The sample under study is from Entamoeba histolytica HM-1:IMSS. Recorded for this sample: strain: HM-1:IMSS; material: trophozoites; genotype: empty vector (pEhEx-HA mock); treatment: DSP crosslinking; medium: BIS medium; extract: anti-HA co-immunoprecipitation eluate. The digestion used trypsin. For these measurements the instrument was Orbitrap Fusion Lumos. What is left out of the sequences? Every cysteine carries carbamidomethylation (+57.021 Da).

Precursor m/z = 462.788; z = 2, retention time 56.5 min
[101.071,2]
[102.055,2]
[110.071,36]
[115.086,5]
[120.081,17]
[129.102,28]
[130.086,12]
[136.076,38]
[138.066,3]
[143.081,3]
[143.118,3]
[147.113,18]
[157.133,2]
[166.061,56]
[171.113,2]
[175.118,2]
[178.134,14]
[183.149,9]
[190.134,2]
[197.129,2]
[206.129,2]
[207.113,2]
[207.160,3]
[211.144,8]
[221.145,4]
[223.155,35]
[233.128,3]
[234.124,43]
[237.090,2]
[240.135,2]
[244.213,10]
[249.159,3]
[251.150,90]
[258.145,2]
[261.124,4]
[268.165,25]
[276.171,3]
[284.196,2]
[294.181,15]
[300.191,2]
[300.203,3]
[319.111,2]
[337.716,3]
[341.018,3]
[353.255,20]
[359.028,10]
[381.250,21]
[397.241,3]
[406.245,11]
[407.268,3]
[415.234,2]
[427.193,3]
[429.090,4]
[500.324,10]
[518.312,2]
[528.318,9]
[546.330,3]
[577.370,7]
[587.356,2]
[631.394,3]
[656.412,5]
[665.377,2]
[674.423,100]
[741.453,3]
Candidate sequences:
* LHPLGLFK	almost certain
Mods: none | Bonds covered: 6 of 7 | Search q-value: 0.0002 | Protein's organism: Entamoeba histolytica | Order not shown by the fragments: L4-G5
Peak annotations:
[101.071,2] = ?
[102.055,2] = ?
[110.071,36] = imm H
[115.086,5] = ?
[120.081,17] = imm F
[129.102,28] = y1-H2O
[130.086,12] = y1-NH3
[136.076,38] = ?
[138.066,3] = ?
[143.081,3] = ?
[143.118,3] = int(LG-CO)
[147.113,18] = y1
[157.133,2] = ?
[166.061,56] = ?
[171.113,2] = int(LG)
[175.118,2] = ?
[178.134,14] = ?
[183.149,9] = int(PL-CO)
[190.134,2] = ?
[197.129,2] = ?
[206.129,2] = ?
[207.113,2] = ?
[207.160,3] = ?
[211.144,8] = int(PL)
[221.145,4] = ?
[223.155,35] = a2
[233.128,3] = ?
[234.124,43] = ?
[237.090,2] = ?
[240.135,2] = ?
[244.213,10] = ?
[249.159,3] = ?
[251.150,90] = b2
[258.145,2] = ?
[261.124,4] = ?
[268.165,25] = int(PLG)
[276.171,3] = y2-H2O
[284.196,2] = int(LGL)
[294.181,15] = y2
[300.191,2] = ?
[300.203,3] = ?
[319.111,2] = ?
[337.716,3] = y6 2+
[341.018,3] = ?
[353.255,20] = ?
[359.028,10] = ?
[381.250,21] = int(PLGL)
[397.241,3] = ?
[406.245,11] = y7 2+
[407.268,3] = y3
[415.234,2] = ?
[427.193,3] = ?
[429.090,4] = ?
[500.324,10] = ?
[518.312,2] = b5
[528.318,9] = int(PLGLF)
[546.330,3] = ?
[577.370,7] = y5
[587.356,2] = ?
[631.394,3] = b6
[656.412,5] = ?
[665.377,2] = ?
[674.423,100] = y6
[741.453,3] = ?